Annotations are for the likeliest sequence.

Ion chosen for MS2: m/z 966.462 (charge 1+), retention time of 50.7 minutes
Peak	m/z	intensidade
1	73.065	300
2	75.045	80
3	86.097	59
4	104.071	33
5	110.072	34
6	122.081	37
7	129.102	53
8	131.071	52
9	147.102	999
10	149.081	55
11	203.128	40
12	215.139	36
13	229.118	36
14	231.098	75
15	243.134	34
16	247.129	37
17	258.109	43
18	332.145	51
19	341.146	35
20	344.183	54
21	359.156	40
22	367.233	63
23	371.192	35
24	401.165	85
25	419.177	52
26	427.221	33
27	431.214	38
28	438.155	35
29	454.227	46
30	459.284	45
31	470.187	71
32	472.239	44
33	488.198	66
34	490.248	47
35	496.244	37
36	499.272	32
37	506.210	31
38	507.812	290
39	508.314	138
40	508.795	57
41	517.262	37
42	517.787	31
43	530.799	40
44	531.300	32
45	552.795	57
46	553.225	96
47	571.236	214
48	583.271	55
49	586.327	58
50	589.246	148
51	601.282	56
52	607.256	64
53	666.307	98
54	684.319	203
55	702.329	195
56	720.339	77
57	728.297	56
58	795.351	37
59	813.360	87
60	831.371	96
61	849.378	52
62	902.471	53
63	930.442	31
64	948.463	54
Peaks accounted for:
m/z 247.129: y2
m/z 231.098: b2
m/z 332.145: b3
m/z 419.177: b4
m/z 506.210: b5
m/z 607.256: b6
m/z 720.339: b7
m/z 849.378: b8
m/z 229.118: y2-H2O
m/z 401.165: b4-H2O
m/z 488.198: b5-H2O
m/z 589.246: b6-H2O
m/z 702.329: b7-H2O
m/z 831.371: b8-H2O
m/z 344.183: int. TLE
m/z 431.214: int. STLE
m/z 86.097: L/I immonium
ID: TETSSTLEV (very high, 99%)
PTMs: none
Elemental formula: C39H67N9O19
Intensity explained: 23%
Bonds covered: 7 of 8
Source protein: Spermatid perinuclear RNA-binding protein (STRBP, Q96SI9)
Neutral mass: 965.455 Da

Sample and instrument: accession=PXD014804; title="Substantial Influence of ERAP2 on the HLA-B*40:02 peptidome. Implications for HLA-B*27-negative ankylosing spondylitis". Taxonomy: Homo sapiens. Recorded for this sample: strain: HMy2.C1R transfected with HLA-B*40:02; material: B lymphoblastoid cells; extract: HLA class I-bound peptides (W6/32 immunoaffinity, acid elution). No enzymatic digestion preceded the measurement of these peptides. Acquisition details: instrument Q Exactive, fragmentation HCD.